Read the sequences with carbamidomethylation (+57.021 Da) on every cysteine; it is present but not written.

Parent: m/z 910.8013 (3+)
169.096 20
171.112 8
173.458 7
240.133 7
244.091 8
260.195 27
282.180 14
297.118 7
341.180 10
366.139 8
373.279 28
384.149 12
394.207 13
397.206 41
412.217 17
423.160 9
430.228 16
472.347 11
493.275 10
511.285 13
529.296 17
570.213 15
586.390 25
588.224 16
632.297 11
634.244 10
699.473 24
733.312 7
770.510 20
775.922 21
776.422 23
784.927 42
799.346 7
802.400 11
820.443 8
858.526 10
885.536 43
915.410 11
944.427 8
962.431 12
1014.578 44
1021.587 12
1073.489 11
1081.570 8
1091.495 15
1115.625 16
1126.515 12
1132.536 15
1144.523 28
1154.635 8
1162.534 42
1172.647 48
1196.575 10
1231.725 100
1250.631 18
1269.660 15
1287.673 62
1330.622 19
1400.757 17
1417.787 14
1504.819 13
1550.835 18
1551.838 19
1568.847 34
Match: GLSTAVGDEGGFAPALDGTEDALNVIIK (0.99)
PTMs: none
Theoretical neutral mass: 2729.3760 Da
Explained intensity: 69%
Cleavages seen: 18 of 27
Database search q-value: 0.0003
Order not shown by the fragments: G1-L2, S3-A5, G7-G11, P14-A15, I27-K28
Ions assigned: 1287.673 y12; 1172.647 y11; 1014.578 y9; 885.536 y8; 1162.534 b13; 784.927 y15++; 397.206 internal-PALD; 1568.847 y15; 373.279 y3; 1144.523 b13-H2O; 260.195 y2; 586.390 y5; 699.473 y6; 776.422 y15-H2O++ isotope; 775.922 y15-H2O++; 169.096 internal-AP; 770.510 y7; 1551.838 y15-H2O isotope; 1330.622 b15; 1550.835 y15-H2O; 412.217 b5-H2O; 529.296 b6; 1400.757 y13; 1115.625 y10; 430.228 b5; 1269.660 y12-H2O; 1091.495 b12; 282.180 internal-PAL; 511.285 b6-H2O; 472.347 y4; 1073.489 b12-H2O; 341.180 b4-H2O; 944.427 b11; 1154.635 y11-H2O; 820.443 y16++; 171.112 b2; 240.133 b3-H2O
Likely also present: EGGASGEPLYLDVLASLK [z=2] - 244.091 b3; 588.224 b7; 858.526 y8; 1021.587 y9; 1231.725 y11; 1417.787 y13; 1504.819 y14

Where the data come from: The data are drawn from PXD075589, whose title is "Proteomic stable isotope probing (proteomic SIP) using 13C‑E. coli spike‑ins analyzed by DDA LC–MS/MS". The digest was prepared with trypsin. The spectra come from Orbitrap Fusion, and fragmentation was by HCD.